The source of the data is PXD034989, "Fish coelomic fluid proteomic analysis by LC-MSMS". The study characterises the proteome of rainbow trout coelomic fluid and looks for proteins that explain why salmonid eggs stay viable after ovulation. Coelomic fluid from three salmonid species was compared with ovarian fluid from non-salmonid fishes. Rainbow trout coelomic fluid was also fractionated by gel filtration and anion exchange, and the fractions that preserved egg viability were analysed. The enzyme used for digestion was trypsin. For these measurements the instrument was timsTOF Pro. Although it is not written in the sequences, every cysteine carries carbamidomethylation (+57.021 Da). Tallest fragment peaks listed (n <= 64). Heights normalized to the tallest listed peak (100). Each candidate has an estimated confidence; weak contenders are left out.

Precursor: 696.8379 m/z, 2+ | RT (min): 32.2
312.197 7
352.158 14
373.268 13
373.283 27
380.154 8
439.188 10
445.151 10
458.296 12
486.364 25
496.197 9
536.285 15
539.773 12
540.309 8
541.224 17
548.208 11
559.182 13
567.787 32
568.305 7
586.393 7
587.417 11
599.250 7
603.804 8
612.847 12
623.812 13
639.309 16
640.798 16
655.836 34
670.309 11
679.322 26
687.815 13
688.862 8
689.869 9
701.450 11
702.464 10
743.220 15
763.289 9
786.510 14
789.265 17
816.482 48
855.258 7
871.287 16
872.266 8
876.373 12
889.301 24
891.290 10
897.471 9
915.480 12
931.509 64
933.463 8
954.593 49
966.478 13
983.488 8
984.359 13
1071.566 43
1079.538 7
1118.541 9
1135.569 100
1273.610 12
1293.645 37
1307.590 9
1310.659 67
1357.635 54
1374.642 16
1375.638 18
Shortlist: {"EQGM(ox)DDNTIIIK": "99%"}
Error: +0.7 ppm
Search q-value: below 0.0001
Residues whose order the peaks leave open: E1-Q2, I10-K12
Interpreted peaks:
373.283 y3 +IIK
486.364 y4 +I
587.417 y5 +T
701.450 y6 +N
816.482 y7 +D
931.509 y8 +D
539.773 y9++ +M(ox)
1135.569 y10 +G
1071.566 y10-CH4SO
1118.541 y10-NH3
623.812 y11-NH3++
559.182 b5-H2O
889.301 b8-H2O